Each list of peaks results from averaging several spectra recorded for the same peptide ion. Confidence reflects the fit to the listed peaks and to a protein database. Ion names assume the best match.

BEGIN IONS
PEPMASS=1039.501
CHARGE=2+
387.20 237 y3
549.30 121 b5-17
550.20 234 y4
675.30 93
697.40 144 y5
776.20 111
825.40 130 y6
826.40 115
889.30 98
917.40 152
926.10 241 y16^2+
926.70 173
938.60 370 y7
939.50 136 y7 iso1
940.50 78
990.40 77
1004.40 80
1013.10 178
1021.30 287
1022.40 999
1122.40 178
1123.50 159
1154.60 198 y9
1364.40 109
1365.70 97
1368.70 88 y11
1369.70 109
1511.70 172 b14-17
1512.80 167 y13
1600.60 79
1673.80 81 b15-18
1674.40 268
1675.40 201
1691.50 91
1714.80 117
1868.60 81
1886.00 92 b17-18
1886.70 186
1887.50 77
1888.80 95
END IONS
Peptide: QVHNSGSTITDLQFYPDR
P(correct): 0.99
Modified residues: none; Elemental formula: C90H136N26O31; Monoisotopic mass: 2076.9865 Da; Backbone bonds with an ion: 9 of 17; Organism: Schizosaccharomyces pombe; Stretches of unproven order: Q1-V2, H3-S5, G6-S7, T8-I9, T10-D11, P16-R18

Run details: The biological source of the sample is Schizosaccharomyces pombe. Precursor fragmentation: CID. Fragment masses are of low resolution, good to about 0.5 m/z.